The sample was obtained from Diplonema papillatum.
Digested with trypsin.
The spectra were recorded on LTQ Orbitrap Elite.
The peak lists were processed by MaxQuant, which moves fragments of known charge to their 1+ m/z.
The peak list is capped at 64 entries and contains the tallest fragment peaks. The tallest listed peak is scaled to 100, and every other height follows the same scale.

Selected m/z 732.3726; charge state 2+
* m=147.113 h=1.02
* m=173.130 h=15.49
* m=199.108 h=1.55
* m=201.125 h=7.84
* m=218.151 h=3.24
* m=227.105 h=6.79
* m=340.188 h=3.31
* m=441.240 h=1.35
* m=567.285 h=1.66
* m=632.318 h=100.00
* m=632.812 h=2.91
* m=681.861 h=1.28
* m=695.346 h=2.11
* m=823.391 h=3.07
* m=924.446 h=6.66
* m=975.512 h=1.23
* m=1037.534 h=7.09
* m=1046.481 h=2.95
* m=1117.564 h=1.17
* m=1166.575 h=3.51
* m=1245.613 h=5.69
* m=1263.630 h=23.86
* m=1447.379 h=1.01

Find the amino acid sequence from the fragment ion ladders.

The precursor at m/z 732.3726, charge 2+, has a neutral mass of 1462.731 Da.

y series, C-terminal end first, starting from the mass of water plus a proton (19.018):
y1 147.113: +128.095 = K
y2 218.151: +71.038 = A
y(n) 567.285: +349.134 = possibly W + Y (order not shown)
y(n) 695.346: +128.061 = Q
y(n) 823.391: +128.045 = Q
y(n) 924.446: +101.055 = T
y(n) 1037.534: +113.088 = L/I
y(n) 1166.575: +129.041 = E
y(n) 1263.630: +97.055 = P
Beyond the last y ion, up to the whole peptide (MH+): 200.11 = possibly L/I + S, or T + V (order not shown)

Partial sequence: {200.11}PELTQQ{349.134}AK. I and L are not distinguished.

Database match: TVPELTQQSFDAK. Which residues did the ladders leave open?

Gap 200.11 -> TV (200.116)
Gap 349.134 -> SFD (349.127)
Total: 1462.730 Da calculated, 1462.731 Da from the precursor.

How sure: very strong
Fragment matches: y1 (147.11); a2 (173.13); int(PE-28) (199.11); b2 (201.13); y2 (218.15); int(PE) (227.11); int(PEL) (340.19); int(PELT) (441.24); y5 (567.29); y11^2 (632.32); y12^2 (681.86); y6 (695.35); y7 (823.39); y8 (924.45); y9 (1037.53); y10 (1166.58); y11-18 (1245.61); y11 (1263.63)